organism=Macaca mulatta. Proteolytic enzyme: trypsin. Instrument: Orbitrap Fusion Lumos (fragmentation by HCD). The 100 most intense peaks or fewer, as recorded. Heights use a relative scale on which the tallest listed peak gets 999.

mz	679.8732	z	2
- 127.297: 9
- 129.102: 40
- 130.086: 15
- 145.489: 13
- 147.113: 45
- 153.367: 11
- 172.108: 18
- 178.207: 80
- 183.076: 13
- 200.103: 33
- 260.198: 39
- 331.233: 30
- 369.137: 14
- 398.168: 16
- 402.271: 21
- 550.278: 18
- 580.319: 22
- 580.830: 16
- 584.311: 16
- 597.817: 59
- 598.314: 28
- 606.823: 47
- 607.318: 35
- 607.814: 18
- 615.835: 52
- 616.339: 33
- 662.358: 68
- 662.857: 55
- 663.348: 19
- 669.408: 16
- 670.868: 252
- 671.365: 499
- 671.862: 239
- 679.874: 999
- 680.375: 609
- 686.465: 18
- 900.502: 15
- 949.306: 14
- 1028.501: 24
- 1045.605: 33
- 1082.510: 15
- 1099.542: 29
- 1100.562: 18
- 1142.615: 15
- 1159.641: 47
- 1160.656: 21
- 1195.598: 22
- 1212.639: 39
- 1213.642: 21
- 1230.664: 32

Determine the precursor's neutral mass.
Using (m/z − 1.00728) × 2, the mass is 1357.732 Da.

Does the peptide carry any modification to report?
Nope.

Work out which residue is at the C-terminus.
K = lysine.

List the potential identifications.
QANTEERKAALK, 99%

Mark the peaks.
* 679.874 = precursor^2
* 680.375 = precursor^2 13C
* 671.365 = precursor-NH3^2
* 670.868 = precursor-H2O^2
* 671.862 = precursor-NH3^2 13C
* 597.817 = b11-H2O^2
* 615.835 = y11^2
* 606.823 = b11^2
* 1159.641 = y10
* 147.113 = y1
* 129.102 = y1-H2O
* 1212.639 = b11
* 260.198 = y2
* 616.339 = y11^2 13C
* 1045.605 = y9
* 200.103 = b2
* 1230.664 = y11
* 331.233 = y3
* 1099.542 = b10
* 598.314 = b11-H2O^2 13C
* 1028.501 = b9
* 1195.598 = b11-NH3
* 580.319 = y10^2
* 402.271 = y4
* 1213.642 = b11 13C
* 686.465 = y6
* 172.108 = a2
* 550.278 = b10^2
* 398.168 = b4-NH3
* 1082.510 = b10-NH3
* 1142.615 = y10-NH3
* 130.086 = y1-NH3
* 183.076 = b2-NH3

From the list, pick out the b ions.
b2, b9, b10 and b11.